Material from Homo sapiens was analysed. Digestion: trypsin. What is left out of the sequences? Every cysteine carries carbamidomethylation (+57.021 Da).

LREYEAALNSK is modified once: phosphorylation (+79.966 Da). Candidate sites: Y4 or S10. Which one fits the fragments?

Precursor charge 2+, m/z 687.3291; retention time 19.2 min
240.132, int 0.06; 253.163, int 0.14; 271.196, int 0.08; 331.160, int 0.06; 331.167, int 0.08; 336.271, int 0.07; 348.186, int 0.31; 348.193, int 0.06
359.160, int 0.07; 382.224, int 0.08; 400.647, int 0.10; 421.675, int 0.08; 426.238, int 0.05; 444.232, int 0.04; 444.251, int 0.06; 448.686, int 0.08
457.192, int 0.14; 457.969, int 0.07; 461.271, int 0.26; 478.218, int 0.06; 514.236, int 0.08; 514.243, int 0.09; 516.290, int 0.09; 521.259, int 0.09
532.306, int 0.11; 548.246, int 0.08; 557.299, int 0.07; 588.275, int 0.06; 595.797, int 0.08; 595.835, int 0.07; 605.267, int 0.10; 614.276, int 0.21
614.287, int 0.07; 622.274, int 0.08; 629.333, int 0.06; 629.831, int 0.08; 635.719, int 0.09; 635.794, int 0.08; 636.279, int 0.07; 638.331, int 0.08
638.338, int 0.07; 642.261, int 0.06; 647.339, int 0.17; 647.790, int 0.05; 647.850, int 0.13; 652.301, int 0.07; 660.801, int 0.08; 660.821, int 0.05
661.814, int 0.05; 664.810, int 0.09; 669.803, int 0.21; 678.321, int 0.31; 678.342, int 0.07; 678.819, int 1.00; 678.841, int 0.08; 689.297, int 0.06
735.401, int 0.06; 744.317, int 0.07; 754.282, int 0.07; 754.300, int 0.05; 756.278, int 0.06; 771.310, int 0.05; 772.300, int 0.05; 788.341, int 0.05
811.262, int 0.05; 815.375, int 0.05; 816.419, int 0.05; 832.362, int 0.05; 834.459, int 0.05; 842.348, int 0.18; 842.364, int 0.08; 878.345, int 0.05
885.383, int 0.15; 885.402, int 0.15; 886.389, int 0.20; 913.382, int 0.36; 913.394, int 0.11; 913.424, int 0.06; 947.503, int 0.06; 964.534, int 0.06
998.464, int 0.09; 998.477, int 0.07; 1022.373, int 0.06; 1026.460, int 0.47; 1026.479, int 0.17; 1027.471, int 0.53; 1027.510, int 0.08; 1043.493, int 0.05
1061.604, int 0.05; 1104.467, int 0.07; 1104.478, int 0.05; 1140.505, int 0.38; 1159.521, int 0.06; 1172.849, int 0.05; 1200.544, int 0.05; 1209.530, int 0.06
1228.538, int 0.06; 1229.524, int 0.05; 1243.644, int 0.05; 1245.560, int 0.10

Y4 accounts for b7 at 913.382, b8 at 1026.460 and b9 at 1140.505, which S10 cannot do. Site assignment: Y4 (LREY[Phospho]EAALNSK).

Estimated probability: 99%
Fragment annotation:
parent-NH3^2: 678.82
b8 M+1: 1027.47
b8: 1026.46
b9: 1140.51
b7: 913.38
y3: 348.19
parent-H2O^2: 678.32
y4: 461.27
b10^2: 614.28
b6: 842.35
a7: 885.38
b7^2: 457.19
b2-NH3: 253.16
y5: 532.31
b10-H2O^2: 605.27
a8: 998.46
y10-NH3^2: 622.27
b6^2: 421.68
b7-NH3^2: 448.69
parent-H3PO4^2: 638.34
y9: 1104.47
b5-NH3: 754.28
b10-H2O: 1209.53
y3-NH3: 331.16
b4: 642.26
y4-NH3: 444.25
b5: 771.31